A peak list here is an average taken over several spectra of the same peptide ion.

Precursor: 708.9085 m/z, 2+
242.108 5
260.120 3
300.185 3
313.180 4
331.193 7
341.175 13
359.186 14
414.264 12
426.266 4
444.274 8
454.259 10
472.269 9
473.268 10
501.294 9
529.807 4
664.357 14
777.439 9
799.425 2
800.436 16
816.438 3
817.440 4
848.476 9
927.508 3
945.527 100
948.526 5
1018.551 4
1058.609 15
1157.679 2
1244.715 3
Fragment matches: b3-18 = 242.108, b3 = 260.120, y3-17 = 300.185, a4 = 331.193, b4-18 = 341.175, b4 = 359.186, y4 = 414.264, a5 = 444.274, b5-18 = 454.259, b5 = 472.269, y9^2+ = 473.268, y5 = 501.294, y10^2+ = 529.807, y6 = 664.357, y7 = 777.439, y8 = 848.476, y9-18 = 927.508, y9 = 945.527, y10 = 1058.609, y11 = 1157.679, y12 = 1244.715
Proposed sequence: ATSVLPAIYSPLGK
Probability correct: 99%
Runners-up: -
Modifications: none
Monoisotopic mass: 1415.8024 Da
Share of listed intensity explained: 86%
Cleavages seen: 9 of 13

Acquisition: Derived from Zea mays. Fragmentation | CID.